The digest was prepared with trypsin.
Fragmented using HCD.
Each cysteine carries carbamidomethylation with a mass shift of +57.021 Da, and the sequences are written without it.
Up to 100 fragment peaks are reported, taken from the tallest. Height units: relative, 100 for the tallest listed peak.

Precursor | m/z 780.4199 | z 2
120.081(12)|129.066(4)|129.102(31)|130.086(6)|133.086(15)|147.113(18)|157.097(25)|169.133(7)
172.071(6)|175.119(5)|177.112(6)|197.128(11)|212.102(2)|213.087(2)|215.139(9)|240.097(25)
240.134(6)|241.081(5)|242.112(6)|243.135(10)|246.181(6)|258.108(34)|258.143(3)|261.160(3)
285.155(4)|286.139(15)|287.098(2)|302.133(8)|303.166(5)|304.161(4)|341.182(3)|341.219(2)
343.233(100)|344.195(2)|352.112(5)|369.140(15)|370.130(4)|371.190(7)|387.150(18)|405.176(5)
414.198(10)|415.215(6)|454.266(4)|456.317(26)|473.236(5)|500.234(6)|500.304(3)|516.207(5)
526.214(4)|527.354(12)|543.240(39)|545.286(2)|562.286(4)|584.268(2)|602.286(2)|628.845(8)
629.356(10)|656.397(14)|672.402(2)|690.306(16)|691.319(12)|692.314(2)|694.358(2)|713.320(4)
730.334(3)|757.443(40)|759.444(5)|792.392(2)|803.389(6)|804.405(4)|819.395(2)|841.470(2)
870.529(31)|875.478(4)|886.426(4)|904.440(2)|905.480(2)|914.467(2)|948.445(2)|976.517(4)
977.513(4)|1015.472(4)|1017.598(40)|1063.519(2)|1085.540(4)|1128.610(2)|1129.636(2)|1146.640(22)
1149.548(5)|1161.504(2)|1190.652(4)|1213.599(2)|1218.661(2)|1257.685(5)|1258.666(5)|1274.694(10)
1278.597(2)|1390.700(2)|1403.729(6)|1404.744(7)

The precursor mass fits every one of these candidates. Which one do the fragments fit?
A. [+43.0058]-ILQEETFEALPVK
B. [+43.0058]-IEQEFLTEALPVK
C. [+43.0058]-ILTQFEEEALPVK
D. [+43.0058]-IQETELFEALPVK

Candidate B: [+43.0058]-IEQEFLTEALPVK. Matched b and y ions by option: 9 for A, 19 for B, 10 for C and 12 for D.

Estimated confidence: high, 99%
Peak identities:
343.233 → y_3
757.443 → y_7
1017.598 → y_9
543.240 → b_4
258.108 → EQ internal
870.529 → y_8
129.102 → a_1
456.317 → y_4
240.097 → EQ-18 internal
157.097 → b_1
1146.640 → y_10
387.150 → EQE internal
147.113 → y_1
690.306 → b_5
369.140 → EQE-18 internal
286.139 → b_2
656.397 → y_6
120.081 → Imm-F
527.354 → y_5
197.128 → PV internal
1274.694 → y_11
414.198 → b_3
215.139 → LT internal
628.845 → y_11-18^2
302.133 → TEA internal
169.133 → PV-28 internal
1404.744 → y_12 M+1
130.086 → y_1-17
246.181 → y_2
415.215 → LTEA internal
803.389 → b_6
1403.729 → y_12
405.176 → QEF internal
526.214 → b_4-17
886.426 → b_7-18
1015.472 → b_8-18
261.160 → FL internal
258.143 → a_2
904.440 → b_7